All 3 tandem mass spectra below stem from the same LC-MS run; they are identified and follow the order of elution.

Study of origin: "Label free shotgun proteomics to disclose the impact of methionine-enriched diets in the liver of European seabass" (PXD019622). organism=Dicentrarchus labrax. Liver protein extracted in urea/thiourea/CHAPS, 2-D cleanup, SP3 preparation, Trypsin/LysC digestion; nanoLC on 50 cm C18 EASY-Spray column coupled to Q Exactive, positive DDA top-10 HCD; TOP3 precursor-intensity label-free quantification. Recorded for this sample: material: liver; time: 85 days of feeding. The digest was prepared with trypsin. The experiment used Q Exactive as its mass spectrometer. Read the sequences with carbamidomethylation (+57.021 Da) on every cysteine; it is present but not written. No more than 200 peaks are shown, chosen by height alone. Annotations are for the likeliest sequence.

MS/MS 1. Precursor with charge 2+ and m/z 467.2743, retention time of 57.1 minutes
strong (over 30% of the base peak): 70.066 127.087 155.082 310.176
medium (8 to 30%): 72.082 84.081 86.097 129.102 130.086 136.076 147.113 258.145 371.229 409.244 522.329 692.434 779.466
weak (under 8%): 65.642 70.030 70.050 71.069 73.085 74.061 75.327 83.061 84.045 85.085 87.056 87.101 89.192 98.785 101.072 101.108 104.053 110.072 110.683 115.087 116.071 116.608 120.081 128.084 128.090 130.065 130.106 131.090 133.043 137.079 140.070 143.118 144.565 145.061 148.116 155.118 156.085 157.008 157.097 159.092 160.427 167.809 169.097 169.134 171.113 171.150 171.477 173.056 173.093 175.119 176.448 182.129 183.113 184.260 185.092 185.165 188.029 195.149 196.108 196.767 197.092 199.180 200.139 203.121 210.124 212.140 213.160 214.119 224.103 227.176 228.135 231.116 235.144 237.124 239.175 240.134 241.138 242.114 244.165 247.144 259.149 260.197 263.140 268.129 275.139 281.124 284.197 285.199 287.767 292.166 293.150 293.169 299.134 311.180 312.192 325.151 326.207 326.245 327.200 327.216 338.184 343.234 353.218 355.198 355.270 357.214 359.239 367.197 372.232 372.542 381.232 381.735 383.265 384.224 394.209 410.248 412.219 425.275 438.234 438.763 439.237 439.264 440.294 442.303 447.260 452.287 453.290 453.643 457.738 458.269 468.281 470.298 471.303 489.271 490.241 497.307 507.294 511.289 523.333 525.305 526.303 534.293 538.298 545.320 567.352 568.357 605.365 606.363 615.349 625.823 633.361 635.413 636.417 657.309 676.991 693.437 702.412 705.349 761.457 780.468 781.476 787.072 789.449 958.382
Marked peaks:
| m/z | ion |
|---|---|
| 147.11 | y1 |
| 310.18 | y2 |
| 409.24 | y3 |
| 522.33 | y4 |
| 635.41 | y5 |
| 692.43 | y6 |
| 779.47 | y7 |
| 438.76 | y8 2+ |
| 155.08 | b2 |
| 242.11 | b3 |
| 299.13 | b4 |
| 412.22 | b5 |
| 525.31 | b6 |
| 129.10 | y1-H2O |
| 130.09 | y1-NH3 |
| 292.17 | y2-H2O |
| 293.15 | y2-NH3 |
| 761.46 | y7-H2O |
| 381.23 | y7-H2O 2+ |
| 224.10 | b3-H2O |
| 281.12 | b4-H2O |
| 394.21 | b5-H2O |
| 507.29 | b6-H2O |
| 606.36 | b7-H2O |
| 127.09 | a2 |
| 214.12 | a3 |
| 384.22 | a5 |
| 497.31 | a6 |
| 458.27 | prec-H2O 2+ |
| 143.12 | int GL-CO |
| 145.06 | int SG |
| 157.10 | int PS-CO |
| 171.11 | int GL |
| 185.09 | int PS |
| 185.17 | int LV-CO |
| 199.18 | int LL-CO |
| 213.16 | int LV |
| 227.18 | int LL |
| 235.14 | int VY-CO |
| 240.13 | int SGL-H2O |
| 258.15 | int SGL |
| 263.14 | int VY |
| 284.20 | int GLL |
| 326.25 | int LLV |
| 355.20 | int PSGL |
| 371.23 | int SGLL |
| 383.27 | int GLLV |
| 468.28 | int PSGLL |
| 567.35 | int PSGLLV |
| 70.07 | imm(P) |
| 72.08 | imm(V) |
| 84.08 | imm(K-NH3) |
| 86.10 | imm(L/I) |
| 101.11 | imm(K) |
| 136.08 | imm(Y) |
| 71.07 | imm(P) 13C |
| 73.09 | imm(V) 13C |
| 85.09 | imm(K-NH3) 13C |
| 87.10 | imm(L/I) 13C |
| 128.09 | a2 13C |
| 130.11 | y1-H2O 13C |
| 131.09 | y1-NH3 13C |
| 137.08 | imm(Y) 13C |
| 148.12 | y1 13C |
| 156.09 | b2 13C |
| 241.14 | int SGL-H2O 13C |
| 259.15 | int SGL 13C |
| 285.20 | int GLL 13C |
| 293.17 | y2-H2O 13C |
| 311.18 | y2 13C |
| 372.23 | int SGLL 13C |
| 381.74 | y7-H2O 2+ 13C |
| 410.25 | y3 13C |
| 439.26 | y8 2+ 13C |
| 523.33 | y4 13C |
| 568.36 | int PSGLLV 13C |
| 636.42 | y5 13C |
| 693.44 | y6 13C |
| 780.47 | y7 13C |
| 781.48 | y7 13C2 |
Peptide call: GPSGLLVYK, very strong, 99%
Elemental formula: C44H72N10O12
Monoisotopic mass: 932.5331 Da
Residues whose order the peaks leave open: none

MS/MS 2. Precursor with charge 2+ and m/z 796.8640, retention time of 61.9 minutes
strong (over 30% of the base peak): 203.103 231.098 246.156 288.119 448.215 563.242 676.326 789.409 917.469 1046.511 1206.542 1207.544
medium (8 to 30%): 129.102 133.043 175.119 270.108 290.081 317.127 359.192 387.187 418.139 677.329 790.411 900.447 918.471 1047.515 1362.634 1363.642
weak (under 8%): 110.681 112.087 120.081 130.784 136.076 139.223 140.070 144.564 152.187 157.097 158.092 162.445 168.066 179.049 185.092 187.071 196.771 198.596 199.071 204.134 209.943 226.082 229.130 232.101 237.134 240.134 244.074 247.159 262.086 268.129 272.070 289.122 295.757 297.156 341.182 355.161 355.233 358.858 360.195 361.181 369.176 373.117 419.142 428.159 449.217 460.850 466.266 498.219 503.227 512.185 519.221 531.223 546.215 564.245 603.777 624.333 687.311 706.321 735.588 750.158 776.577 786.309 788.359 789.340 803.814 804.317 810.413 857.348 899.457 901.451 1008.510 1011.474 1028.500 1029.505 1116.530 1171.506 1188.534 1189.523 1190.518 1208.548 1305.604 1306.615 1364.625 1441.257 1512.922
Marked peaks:
| m/z | ion |
|---|---|
| 175.12 | y1 |
| 246.16 | y2 |
| 361.18 | y3 |
| 448.22 | y4 |
| 563.24 | y5 |
| 676.33 | y6 |
| 789.41 | y7 |
| 917.47 | y8 |
| 1046.51 | y9 |
| 1206.54 | y10 |
| 603.78 | y10 2+ |
| 1305.60 | y11 |
| 1362.63 | y12 |
| 231.10 | b2 |
| 288.12 | b3 |
| 387.19 | b4 |
| 804.32 | b7 |
| 158.09 | y1-NH3 |
| 229.13 | y2-NH3 |
| 546.22 | y5-NH3 |
| 899.46 | y8-H2O |
| 900.45 | y8-NH3 |
| 1028.50 | y9-H2O |
| 1188.53 | y10-H2O |
| 1189.52 | y10-NH3 |
| 270.11 | b3-H2O |
| 369.18 | b4-H2O |
| 786.31 | b7-H2O |
| 203.10 | a2 |
| 359.19 | a4 |
| 788.36 | prec-NH3 2+ |
| 129.10 | int GV-CO |
| 157.10 | int GV |
| 187.07 | int EG |
| 262.09 | int CE-CO |
| 272.07 | int CE-H2O |
| 290.08 | int CE |
| 317.13 | int GVC |
| 355.23 | int QLI |
| 418.14 | int CEQ |
| 531.22 | int CEQL |
| 112.09 | imm(R-NH3) |
| 133.04 | imm(C(cam)) |
| 232.10 | b2 13C |
| 247.16 | y2 13C |
| 289.12 | b3 13C |
| 360.20 | a4 13C |
| 419.14 | int CEQ 13C |
| 449.22 | y4 13C |
| 564.25 | y5 13C |
| 677.33 | y6 13C |
| 790.41 | y7 13C |
| 901.45 | y8-NH3 13C |
| 918.47 | y8 13C |
| 1029.51 | y9-H2O 13C |
| 1047.52 | y9 13C |
| 1190.52 | y10-NH3 13C |
| 1207.54 | y10 13C |
| 1208.55 | y10 13C2 |
| 1306.62 | y11 13C |
| 1363.64 | y12 13C |
Peptide call: TEGVCEQLIDSDAR, very strong, 99%
Elemental formula: C63H105N19O27S
Monoisotopic mass: 1591.7148 Da
Residues whose order the peaks leave open: T1-E2

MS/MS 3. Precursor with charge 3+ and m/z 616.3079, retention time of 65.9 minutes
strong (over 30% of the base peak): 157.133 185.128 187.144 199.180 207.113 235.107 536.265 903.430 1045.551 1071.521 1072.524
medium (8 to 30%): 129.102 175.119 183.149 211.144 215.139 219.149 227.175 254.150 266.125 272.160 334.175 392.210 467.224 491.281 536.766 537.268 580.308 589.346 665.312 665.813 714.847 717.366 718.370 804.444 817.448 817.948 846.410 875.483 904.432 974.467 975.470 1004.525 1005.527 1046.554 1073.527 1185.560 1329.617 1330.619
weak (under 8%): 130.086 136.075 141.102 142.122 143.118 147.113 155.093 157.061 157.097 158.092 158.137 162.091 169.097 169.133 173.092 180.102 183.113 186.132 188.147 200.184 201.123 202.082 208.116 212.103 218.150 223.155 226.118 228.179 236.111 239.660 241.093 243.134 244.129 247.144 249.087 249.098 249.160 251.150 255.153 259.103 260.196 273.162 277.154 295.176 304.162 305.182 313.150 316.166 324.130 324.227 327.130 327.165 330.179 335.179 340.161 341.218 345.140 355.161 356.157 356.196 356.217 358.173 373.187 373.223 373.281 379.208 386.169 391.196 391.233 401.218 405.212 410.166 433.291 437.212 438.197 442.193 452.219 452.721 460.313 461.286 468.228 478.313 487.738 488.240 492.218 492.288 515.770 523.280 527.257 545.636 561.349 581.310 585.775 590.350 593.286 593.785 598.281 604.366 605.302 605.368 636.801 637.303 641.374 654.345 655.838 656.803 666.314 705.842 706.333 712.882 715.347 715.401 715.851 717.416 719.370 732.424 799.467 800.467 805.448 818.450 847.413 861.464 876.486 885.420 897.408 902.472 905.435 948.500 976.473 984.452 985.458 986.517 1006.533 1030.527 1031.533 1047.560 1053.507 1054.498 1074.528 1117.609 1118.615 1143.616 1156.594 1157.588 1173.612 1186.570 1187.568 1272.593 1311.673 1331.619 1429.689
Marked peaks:
| m/z | ion |
|---|---|
| 175.12 | y1 |
| 304.16 | y2 |
| 467.22 | y3 |
| 580.31 | y4 |
| 717.37 | y5 |
| 846.41 | y6 |
| 903.43 | y7 |
| 452.22 | y7 2+ |
| 974.47 | y8 |
| 487.74 | y8 2+ |
| 1071.52 | y9 |
| 536.27 | y9 2+ |
| 1185.56 | y10 |
| 593.29 | y10 2+ |
| 1272.59 | y11 |
| 636.80 | y11 2+ |
| 1329.62 | y12 |
| 665.31 | y12 2+ |
| 714.85 | y13 2+ |
| 185.13 | b2 |
| 272.16 | b3 |
| 158.09 | y1-NH3 |
| 885.42 | y7-H2O |
| 1053.51 | y9-H2O |
| 1054.50 | y9-NH3 |
| 527.26 | y9-H2O 2+ |
| 656.80 | y12-NH3 2+ |
| 705.84 | y13-H2O 2+ |
| 706.33 | y13-NH3 2+ |
| 254.15 | b3-H2O |
| 401.22 | b4-H2O |
| 157.13 | a2 |
| 129.10 | int VG-CO |
| 141.10 | int PA-CO |
| 157.10 | int VG |
| 169.10 | int PA |
| 183.11 | int IS-H2O |
| 201.12 | int IS |
| 202.08 | int SN |
| 207.11 | int SF-CO |
| 212.10 | int NP |
| 219.15 | int FV-CO |
| 223.16 | int HI-CO |
| 226.12 | int PAG |
| 235.11 | int SF |
| 241.09 | int GSN-H2O |
| 244.13 | int VGS |
| 247.14 | int FV |
| 249.16 | int IY-CO |
| 251.15 | int HI |
| 259.10 | int GSN |
| 277.15 | int IY |
| 316.17 | int SFV-H2O |
| 324.13 | int GEH |
| 334.18 | int SFV |
| 340.16 | int NPAG |
| 355.16 | int PAGE |
| 356.16 | int GSNP |
| 358.17 | int VGSN |
| 391.20 | int SFVG |
| 437.21 | int GEHI |
| 492.22 | int PAGEH |
| 605.30 | int PAGEHI |
| 136.08 | imm(Y) |
| 158.14 | a2 13C |
| 186.13 | b2 13C |
| 208.12 | int SF-CO 13C |
| 236.11 | int SF 13C |
| 255.15 | b3-H2O 13C |
| 273.16 | b3 13C |
| 335.18 | int SFV 13C |
| 452.72 | y7 2+ 13C |
| 468.23 | y3 13C |
| 488.24 | y8 2+ 13C |
| 536.77 | y9 2+ 13C |
| 537.27 | y9 2+ 13C2 |
| 581.31 | y4 13C |
| 593.79 | y10 2+ 13C |
| 637.30 | y11 2+ 13C |
| 665.81 | y12 2+ 13C |
| 666.31 | y12 2+ 13C2 |
| 715.35 | y13 2+ 13C |
| 715.85 | y13 2+ 13C2 |
| 718.37 | y5 13C |
| 719.37 | y5 13C2 |
| 847.41 | y6 13C |
| 904.43 | y7 13C |
| 905.44 | y7 13C2 |
| 975.47 | y8 13C |
| 976.47 | y8 13C2 |
| 1072.52 | y9 13C |
| 1073.53 | y9 13C2 |
| 1074.53 | y9 13C3 |
| 1186.57 | y10 13C |
| 1187.57 | y10 13C2 |
| 1330.62 | y12 13C |
| 1331.62 | y12 13C2 |
Peptide call: AISFVGSNPAGEHIYER, very strong, 99%
Elemental formula: C82H123N23O26
Monoisotopic mass: 1845.9010 Da
Residues whose order the peaks leave open: A1-I2